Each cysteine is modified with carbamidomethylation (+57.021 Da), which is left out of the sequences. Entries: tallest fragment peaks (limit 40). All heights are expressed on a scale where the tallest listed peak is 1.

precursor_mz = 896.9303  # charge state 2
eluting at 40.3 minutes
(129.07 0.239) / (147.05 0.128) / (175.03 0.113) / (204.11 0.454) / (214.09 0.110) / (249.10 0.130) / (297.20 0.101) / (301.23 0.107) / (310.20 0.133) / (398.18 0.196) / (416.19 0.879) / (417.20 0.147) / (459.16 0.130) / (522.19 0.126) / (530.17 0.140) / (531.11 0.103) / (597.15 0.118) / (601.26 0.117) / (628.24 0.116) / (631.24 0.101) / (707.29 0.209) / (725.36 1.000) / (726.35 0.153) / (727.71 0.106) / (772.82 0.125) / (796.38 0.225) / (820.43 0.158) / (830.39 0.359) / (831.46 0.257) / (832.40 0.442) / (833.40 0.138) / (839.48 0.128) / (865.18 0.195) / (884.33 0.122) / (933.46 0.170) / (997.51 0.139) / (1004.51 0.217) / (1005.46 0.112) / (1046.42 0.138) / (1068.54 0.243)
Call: TM(ox)AENLAHIAPPDPDGK - 0.99
Formula: C76H121N21O27S | Calculated mass: 1791.8461 Da | Precursor mass error: -0.1 ppm | Matched intensity: 57% | Bond coverage: 9 of 16 | Protein: Dihydroxy-acid dehydratase (ilvD, I7FCR6) | Position in protein: 363-379
Fragment matches:
(129.07 0.239) = y1-H2O / (147.05 0.128) = y1 / (175.03 0.113) = none / (204.11 0.454) = y2 / (214.09 0.110) = none / (249.10 0.130) = b2 / (297.20 0.101) = none / (301.23 0.107) = y3-H2O / (310.20 0.133) = none / (398.18 0.196) = y4-H2O / (416.19 0.879) = y4 / (417.20 0.147) = y4 M+1 / (459.16 0.130) = none / (522.19 0.126) = none / (530.17 0.140) = none / (531.11 0.103) = none / (597.15 0.118) = none / (601.26 0.117) = none / (628.24 0.116) = y6 / (631.24 0.101) = none / (707.29 0.209) = y7-H2O / (725.36 1.000) = y7 / (726.35 0.153) = y7 M+1 / (727.71 0.106) = none / (772.82 0.125) = y15^2+ / (796.38 0.225) = y8 / (820.43 0.158) = none / (830.39 0.359) = none / (831.46 0.257) = none / (832.40 0.442) = none / (833.40 0.138) = none / (839.48 0.128) = none / (865.18 0.195) = none / (884.33 0.122) = b8 / (933.46 0.170) = none / (997.51 0.139) = b9 / (1004.51 0.217) = none / (1005.46 0.112) = none / (1046.42 0.138) = y10 / (1068.54 0.243) = b10

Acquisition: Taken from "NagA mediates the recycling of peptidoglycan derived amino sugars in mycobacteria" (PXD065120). Origin (species): Mycolicibacterium smegmatis. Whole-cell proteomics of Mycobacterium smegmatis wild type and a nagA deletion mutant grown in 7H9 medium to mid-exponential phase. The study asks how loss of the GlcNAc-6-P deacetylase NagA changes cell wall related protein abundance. Sample details: material: whole cells; medium: Middlebrook 7H9; time: mid-exponential phase (OD600 0.8); genotype: nagA deletion mutant. Protease for the digest: trypsin. Spectra were acquired on Orbitrap Fusion. Fragment tolerance: 0.5 m/z.